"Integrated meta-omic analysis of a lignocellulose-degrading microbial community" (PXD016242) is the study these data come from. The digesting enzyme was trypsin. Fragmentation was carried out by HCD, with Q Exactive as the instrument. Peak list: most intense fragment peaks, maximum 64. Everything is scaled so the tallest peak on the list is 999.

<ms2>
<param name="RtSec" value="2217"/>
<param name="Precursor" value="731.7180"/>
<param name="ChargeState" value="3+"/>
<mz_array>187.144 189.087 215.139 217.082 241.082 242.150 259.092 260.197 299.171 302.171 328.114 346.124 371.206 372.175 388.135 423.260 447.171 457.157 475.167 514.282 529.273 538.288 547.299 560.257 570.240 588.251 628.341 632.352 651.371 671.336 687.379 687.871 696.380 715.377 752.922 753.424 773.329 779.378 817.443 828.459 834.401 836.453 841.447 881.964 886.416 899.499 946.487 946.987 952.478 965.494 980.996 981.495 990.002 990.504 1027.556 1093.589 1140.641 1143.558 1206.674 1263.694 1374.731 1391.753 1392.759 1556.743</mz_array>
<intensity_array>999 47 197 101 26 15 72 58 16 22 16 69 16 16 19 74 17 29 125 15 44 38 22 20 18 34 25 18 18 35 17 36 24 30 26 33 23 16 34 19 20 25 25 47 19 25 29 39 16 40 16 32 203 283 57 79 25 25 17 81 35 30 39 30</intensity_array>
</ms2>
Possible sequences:
- TLSEEEIQGIKENALDYIK [firm]
Chemical formula: C96H157N23O35; Monoisotopic mass: 2192.1212 Da; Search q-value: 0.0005; From protein: Putative carbonic anhydrase (paaY, B5Y950); Protein positions: 142-160; Organism: Coprothermobacter proteolyticus; Stretches of unproven order: T1-L2, N13-A14, I18-K19
Assigned peaks: 187.144: a2, 189.087: SE-CO internal, 215.139: b2, 217.082: SE internal, 241.082: EE-H2O internal, 242.150: IQ internal, 259.092: EE internal, 260.197: y2, 299.171: IQG internal, 302.171: b3, 328.114: SEE-H2O internal, 346.124: SEE internal, 372.175: EEI internal, 388.135: EEE internal, 423.260: y3, 475.167: SEEE internal, 538.288: y4, 547.299: y9^2, 560.257: b5, 632.352: y11^2, 651.371: y5, 687.379: y12-H2O^2, 687.871: y12-NH3^2, 696.380: y12^2, 752.922: y13^2, 753.424: y13^2 iso1, 817.443: y14^2, 836.453: y7, 881.964: y15^2, 946.487: y16^2, 946.987: y16^2 iso1, 965.494: y8, 980.996: y17-H2O^2, 981.495: y17-NH3^2, 990.002: y17^2, 990.504: y17^2 iso1, 1093.589: y9, 1206.674: y10, 1263.694: y11, 1374.731: y12-NH3, 1391.753: y12, 1392.759: y12 iso1
Probable second peptide in the scan: ITTYHVIAQIINVGM[+15.9949]NGDETLVSAHSK (4+), giving 371.206: y3, 529.273: y5, 628.341: y6, 715.377: b6, 828.459: b7, 899.499: b8, 1027.556: b9, 1140.641: b10, 1143.558: y11